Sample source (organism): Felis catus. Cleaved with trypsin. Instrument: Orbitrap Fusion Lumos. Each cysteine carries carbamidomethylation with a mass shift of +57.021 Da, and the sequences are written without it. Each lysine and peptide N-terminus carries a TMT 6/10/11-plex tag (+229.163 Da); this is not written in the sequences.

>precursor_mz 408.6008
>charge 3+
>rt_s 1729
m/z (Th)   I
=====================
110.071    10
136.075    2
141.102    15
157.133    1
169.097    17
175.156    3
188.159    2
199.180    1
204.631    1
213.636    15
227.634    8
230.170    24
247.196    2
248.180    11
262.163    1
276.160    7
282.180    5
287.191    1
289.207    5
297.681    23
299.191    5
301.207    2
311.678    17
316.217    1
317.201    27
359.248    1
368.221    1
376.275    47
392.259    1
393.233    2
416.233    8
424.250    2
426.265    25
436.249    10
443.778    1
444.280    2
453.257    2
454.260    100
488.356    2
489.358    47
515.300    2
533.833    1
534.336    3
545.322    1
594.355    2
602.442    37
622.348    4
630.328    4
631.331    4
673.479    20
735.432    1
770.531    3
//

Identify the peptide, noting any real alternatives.
- SHPALLK - 0.99

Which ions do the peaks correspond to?
376.28 (y1 +K), 489.36 (y2 +L), 602.44 (y3 +L), 673.48 (y4 +A), 770.53 (y5 +P), 317.20 (b1 +S), 454.26 (b2 +H), 227.63 (b2++), 276.16 (b3++ +P), 622.35 (b4 +A), 311.68 (b4++), 735.43 (b5 +L), 368.22 (b5++), 359.25 (y1-NH3), 436.25 (b2-H2O), 289.21 (a1), 426.27 (a2), 594.36 (a4), 141.10 (internal PA-CO), 169.10 (internal PA), 282.18 (internal PAL), 110.07 (imm(H)), 230.17 (intact tag)

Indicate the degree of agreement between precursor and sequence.
Calculated m/z: 408.6007; error: +0.2 ppm.

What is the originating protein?
4-aminobutyrate aminotransferase, mitochondrial (ABAT, A0ABI7WPM3), residues 108 to 114.

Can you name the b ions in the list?
b1, b2, b3, b4 and b5.

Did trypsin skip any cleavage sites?
Missed sites: 0.